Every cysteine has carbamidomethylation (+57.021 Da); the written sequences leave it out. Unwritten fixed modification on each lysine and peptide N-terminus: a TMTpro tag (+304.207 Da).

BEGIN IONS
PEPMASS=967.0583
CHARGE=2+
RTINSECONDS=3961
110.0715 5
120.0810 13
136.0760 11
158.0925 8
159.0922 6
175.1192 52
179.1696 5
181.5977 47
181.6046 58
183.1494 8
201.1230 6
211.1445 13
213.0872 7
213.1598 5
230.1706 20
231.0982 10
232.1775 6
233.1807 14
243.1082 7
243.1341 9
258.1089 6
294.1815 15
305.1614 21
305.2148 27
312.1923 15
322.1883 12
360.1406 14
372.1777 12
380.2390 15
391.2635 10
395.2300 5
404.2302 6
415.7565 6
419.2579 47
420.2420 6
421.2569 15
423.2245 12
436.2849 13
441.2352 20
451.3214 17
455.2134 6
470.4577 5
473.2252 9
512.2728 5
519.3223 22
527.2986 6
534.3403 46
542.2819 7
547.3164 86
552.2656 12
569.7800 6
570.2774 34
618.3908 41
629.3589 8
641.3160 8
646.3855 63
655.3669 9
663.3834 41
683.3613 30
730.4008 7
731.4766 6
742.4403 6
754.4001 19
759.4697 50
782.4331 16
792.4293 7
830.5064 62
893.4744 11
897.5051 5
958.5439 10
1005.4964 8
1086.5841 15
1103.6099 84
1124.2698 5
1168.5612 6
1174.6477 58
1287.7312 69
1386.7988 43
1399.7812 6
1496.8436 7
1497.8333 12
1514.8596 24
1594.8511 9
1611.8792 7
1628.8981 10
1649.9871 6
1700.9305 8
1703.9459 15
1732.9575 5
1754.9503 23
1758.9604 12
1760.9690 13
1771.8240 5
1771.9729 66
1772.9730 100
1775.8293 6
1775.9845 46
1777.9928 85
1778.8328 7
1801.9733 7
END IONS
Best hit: NQVIAPLTEELVFR
Estimated probability: 0.99
PTMs: only the fixed ones
Theoretical neutral mass: 1932.1005 Da
Matched intensity: 59%
Bond coverage: 12 of 13
Order taken from the database: P6-L7
Fragment assignments:
- y1, 175.1192
- y2, 322.1883
- y3, 421.2569
- y4, 534.3403
- y5, 663.3834
- y6, 792.4293
- y7, 893.4744
- y9, 1103.6099
- y10, 1174.6477
- y11, 1287.7312
- y12, 1386.7988
- y13, 1514.8596
- b1, 419.2579
- b2, 547.3164
- b3, 646.3855
- b4, 759.4697
- b5, 830.5064
- b10, 1399.7812
- y1-17, 158.0925
- y2-17, 305.1614
- y3-17, 404.2302
- y9-17, 1086.5841
- y13-18, 1496.8436
- y13-17, 1497.8333
- b3-17, 629.3589
- b4-17, 742.4403
- a1, 391.2635
- a2, 519.3223
- a3, 618.3908
- a4, 731.4766
- precursor-17(2+), 958.5439
- internal-PL-28, 183.1494
- internal-PL, 211.1445
- internal-TE-18, 213.0872
- internal-VI, 213.1598
- internal-TE, 231.0982
- internal-EL, 243.1341
- internal-PLT-18, 294.1815
- internal-PLT, 312.1923
- internal-TEE, 360.1406
- internal-EEL, 372.1777
- internal-PLTE, 441.2352
- internal-LTEE, 473.2252
- internal-PLTEE, 570.2774
- internal-PLTEEL, 683.3613
- Imm-F, 120.0810
- whole tag, 305.2148

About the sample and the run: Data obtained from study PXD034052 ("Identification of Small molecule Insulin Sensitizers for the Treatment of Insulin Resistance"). Derived from Mus musculus. Protease used: trypsin. Acquired on Orbitrap Eclipse with HCD.